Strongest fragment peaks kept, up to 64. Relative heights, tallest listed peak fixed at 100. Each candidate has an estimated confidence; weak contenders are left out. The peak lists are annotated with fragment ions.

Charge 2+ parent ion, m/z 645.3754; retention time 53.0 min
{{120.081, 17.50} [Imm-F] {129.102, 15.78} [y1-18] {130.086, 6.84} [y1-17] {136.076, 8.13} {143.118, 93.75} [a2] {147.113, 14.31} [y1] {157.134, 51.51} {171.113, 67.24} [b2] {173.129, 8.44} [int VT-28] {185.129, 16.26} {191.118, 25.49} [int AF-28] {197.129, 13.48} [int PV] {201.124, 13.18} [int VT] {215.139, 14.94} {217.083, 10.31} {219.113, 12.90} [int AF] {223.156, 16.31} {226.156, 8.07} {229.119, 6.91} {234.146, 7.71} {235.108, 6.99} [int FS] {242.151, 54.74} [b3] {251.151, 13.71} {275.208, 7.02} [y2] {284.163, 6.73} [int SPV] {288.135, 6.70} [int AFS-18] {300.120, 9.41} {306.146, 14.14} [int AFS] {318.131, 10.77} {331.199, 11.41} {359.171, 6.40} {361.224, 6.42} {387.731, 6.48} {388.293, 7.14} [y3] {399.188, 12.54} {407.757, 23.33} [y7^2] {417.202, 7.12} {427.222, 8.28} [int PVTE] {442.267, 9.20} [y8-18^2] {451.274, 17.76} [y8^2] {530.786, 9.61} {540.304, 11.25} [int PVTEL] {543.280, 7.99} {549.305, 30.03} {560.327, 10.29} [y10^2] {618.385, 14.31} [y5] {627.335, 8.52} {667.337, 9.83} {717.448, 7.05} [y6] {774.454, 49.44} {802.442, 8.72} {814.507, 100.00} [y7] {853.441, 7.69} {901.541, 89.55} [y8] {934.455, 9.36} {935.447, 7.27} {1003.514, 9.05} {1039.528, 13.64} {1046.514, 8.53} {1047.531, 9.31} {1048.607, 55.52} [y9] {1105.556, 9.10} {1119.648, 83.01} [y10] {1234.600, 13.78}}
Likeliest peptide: AVAFSPVTELKK (confidence 0.99)
Calculated monoisotopic mass: 1288.7391 Da; Share of listed intensity explained: 65%; Bonds covered: 9 of 11; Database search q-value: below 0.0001; Protein match: ATP-dependent 6-phosphofructokinase, liver type (PFKL, P17858); Position in protein: 716-727; Protein's organism: Homo sapiens
Further peaks fit a co-eluting peptide: ALSETVVEESDPKPAFSK, 3+, precursor 645.33. Ions: 185.129 b2 | 234.146 y2 | 549.305 y5 | 774.454 y7 | 1105.556 y10 | 1234.600 y11

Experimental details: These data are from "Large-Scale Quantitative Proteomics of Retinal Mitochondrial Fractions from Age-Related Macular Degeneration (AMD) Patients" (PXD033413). The material is from Homo sapiens. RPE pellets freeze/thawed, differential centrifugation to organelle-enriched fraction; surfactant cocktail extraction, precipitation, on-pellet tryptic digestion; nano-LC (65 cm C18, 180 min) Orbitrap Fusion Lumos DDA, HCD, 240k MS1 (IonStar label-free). Recorded for this sample: material: retinal pigment epithelium, organelle-enriched fraction; clinical group: no AMD (Minnesota Grading System stage 1). Proteins were proteolysed with trypsin. Acquisition instrument: Orbitrap Fusion Lumos.